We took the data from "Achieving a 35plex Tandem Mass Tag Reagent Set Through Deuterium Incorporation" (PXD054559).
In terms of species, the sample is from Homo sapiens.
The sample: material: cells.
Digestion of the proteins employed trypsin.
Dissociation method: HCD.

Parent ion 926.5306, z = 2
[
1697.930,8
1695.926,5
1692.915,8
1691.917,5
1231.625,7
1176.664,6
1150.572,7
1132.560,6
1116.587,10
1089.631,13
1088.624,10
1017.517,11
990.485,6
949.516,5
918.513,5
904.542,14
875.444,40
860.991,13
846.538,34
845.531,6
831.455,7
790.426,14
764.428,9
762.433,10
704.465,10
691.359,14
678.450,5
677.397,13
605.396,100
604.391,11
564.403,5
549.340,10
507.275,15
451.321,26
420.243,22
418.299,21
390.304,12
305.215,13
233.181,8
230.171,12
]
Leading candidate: (+304.21)-IMQSPSPENLK(+304.21)
Posterior probability: 99%
Also possible: none found
Modified residues: a TMTpro tag on the N-terminus and a TMTpro tag on K11 | Chemical formula: C69[13C]14H140N16[15N]4O24S | Theoretical neutral mass: 1851.0421 Da | Matched intensity: 27% | Source protein: Midasin (MDN1, Q9NU22) | Organism: Homo sapiens | Precursor neutral mass: 1851.047 Da
Annotated peaks: 305.215 = tag ion, 390.304 = a1, 418.299 = b1, 451.321 = y1, 549.340 = b2, 564.403 = y2, 677.397 = b3, 678.450 = y3, 764.428 = b4, 904.542 = y5, 1088.624 = y7, 1089.631 = y7 isotope